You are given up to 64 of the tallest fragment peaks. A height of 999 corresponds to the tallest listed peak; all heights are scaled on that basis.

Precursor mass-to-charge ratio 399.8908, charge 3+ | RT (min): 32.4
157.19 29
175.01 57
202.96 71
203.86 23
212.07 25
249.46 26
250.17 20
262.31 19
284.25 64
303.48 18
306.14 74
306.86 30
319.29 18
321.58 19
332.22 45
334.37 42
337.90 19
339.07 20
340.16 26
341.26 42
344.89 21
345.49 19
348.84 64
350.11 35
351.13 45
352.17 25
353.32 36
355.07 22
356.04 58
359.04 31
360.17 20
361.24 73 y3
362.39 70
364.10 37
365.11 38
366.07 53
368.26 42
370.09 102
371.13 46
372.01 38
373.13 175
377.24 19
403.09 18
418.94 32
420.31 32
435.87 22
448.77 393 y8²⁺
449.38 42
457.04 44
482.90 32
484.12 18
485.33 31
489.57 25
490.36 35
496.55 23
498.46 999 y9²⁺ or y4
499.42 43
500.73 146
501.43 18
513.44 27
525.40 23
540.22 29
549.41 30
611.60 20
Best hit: TTVGVELHVSR (firm)
Mods: none | Chemical formula: C51H88N16O17 | Mass error: -0.6 ppm | Intensity explained: 38% | Bonds covered: 2 of 10

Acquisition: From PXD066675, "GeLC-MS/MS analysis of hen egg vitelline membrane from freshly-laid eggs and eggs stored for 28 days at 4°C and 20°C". The sample was sourced from Gallus gallus. The sample: strain: Lohmann Tradition laying hens; material: egg vitelline membrane; time: 28 days storage; treatment: storage at 4 °C. Enzymatic digestion was performed using trypsin. The spectra were recorded on LTQ Orbitrap Velos. Fragment tolerance: 0.5 m/z.